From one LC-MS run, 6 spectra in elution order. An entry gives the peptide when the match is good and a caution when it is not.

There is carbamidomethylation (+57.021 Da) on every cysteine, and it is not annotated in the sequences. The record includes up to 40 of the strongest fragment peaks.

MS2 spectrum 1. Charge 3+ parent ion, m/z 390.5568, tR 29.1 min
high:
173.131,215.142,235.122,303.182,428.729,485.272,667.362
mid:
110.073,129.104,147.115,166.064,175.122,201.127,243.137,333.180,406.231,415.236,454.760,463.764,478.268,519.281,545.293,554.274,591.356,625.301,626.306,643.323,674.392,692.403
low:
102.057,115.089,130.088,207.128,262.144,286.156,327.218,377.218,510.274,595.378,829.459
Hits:
1. IEPHTLTTTR isolated at M+1 | 99%
Matched peaks:
a2 215.142
y6 692.403
y7-H2O^2+ 406.231
y7^2+ 415.236
y1 175.122
y4 478.268
y8^2+ 463.764
y5 591.356
imm. H 110.073
b2 243.137
y8-H2O^2+ 454.760
y9-H2O^2+ 519.281
y6-H2O 674.392
y7 829.459
imm. E 102.057
y3 377.218

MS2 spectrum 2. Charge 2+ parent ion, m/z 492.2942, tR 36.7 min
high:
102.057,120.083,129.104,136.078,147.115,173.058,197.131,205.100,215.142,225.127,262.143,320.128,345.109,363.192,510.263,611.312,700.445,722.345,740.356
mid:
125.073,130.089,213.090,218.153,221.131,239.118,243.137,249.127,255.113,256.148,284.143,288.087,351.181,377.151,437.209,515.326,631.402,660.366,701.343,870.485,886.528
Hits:
1. PWGKPTLGK | 80%
2. something unlisted | 20%
Matched peaks:
y1 147.115
y1-H2O 129.104
y7 700.445
y8 886.528
a2 256.148
y5 515.326
y1-NH3 130.089
b2 284.143

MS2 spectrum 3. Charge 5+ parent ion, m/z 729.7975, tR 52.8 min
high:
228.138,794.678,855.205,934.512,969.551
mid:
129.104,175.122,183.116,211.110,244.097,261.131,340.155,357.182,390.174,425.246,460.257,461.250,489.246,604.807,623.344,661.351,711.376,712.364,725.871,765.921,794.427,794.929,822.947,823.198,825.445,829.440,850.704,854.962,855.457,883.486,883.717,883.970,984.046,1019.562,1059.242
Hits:
1. LNELDTENIKPTTHAVPLTNVLREDVAAEGLDR isolated at M+1 | 85%
2. something unlisted | 15%
Matched peaks:
y17^2+ 934.512
b2 228.138
b3 357.182
y17^3+ 623.344
b2-NH3 211.110
y15^2+ 829.440
y4 460.257
y19^2+ 1019.562
y18^2+ 984.046
b3-NH3 340.155
y1 175.122
y23^3+ 825.445

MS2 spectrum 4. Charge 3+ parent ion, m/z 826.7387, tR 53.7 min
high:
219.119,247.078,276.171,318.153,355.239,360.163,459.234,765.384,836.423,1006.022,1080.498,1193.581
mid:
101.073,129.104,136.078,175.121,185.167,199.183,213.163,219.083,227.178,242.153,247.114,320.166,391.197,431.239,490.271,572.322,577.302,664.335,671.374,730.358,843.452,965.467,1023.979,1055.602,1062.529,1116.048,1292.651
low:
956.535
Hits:
1. M(+15.99)VALGEMGLDYHWDTAPEAVQK isolated at M+1 | 50%
2. something unlisted | 50%
Matched peaks:
y19^2+ 1080.498
b3 318.153
a2 219.119
b2 247.114
imm. Y 136.078
ALG internal 242.153
imm. Q 101.073
y6 671.374
y18^2+ 1023.979
b4 431.239
y1-H2O 129.104
y8 843.452
y20^2+ 1116.048

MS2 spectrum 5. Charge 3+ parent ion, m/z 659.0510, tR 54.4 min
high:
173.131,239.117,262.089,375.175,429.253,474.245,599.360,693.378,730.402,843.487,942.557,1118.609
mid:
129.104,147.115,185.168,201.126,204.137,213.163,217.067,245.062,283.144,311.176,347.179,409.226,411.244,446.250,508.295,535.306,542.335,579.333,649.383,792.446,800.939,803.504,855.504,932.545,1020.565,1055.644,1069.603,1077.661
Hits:
1. LVNKEVTAVDLVNAVYAR isolated at M+1 | 99%
Matched peaks:
y6 693.378
y7 792.446
b10 1069.603
a2 185.168
y4 508.295
y5 579.333
y3 409.226
b2 213.163
y9 1020.565
b10^2+ 535.306
b8 855.504

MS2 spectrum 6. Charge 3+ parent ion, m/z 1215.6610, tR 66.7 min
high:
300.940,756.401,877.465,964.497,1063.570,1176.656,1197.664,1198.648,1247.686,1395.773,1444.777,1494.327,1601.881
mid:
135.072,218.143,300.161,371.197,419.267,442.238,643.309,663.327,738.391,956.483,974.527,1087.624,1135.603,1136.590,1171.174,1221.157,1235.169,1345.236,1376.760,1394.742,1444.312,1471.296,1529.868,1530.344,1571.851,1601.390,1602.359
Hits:
1. LEGAAGSAVVTSMEGTRPVLVEIQ(+0.98)ALVSPTVYGNAR isolated at M+1 | 60%
2. LEGAAGSAVVTSMEGTRPVLVEIQALVSPTVYGNAR isolated at M+2 | 30%
The extra dalton could be deamidation or an isotope peak.
Matched peaks (first sequence):
y9 964.497
y10 1063.570
y8 877.465
y27^2+ 1444.777
y11 1176.656
y31^2+ 1601.881
y28^2+ 1494.327
y12 1247.686
b9 756.401
y22^2+ 1171.174
b9-H2O 738.391
b3 300.161
b4 371.197
b5 442.238

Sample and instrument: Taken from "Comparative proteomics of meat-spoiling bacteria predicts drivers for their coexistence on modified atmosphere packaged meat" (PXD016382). Experimental condition: material: bacterial cells; medium: meat simulation medium; time: exponential growth phase. The digest was prepared with trypsin. Fragmentation by HCD; spectra measured on Q Exactive HF-X.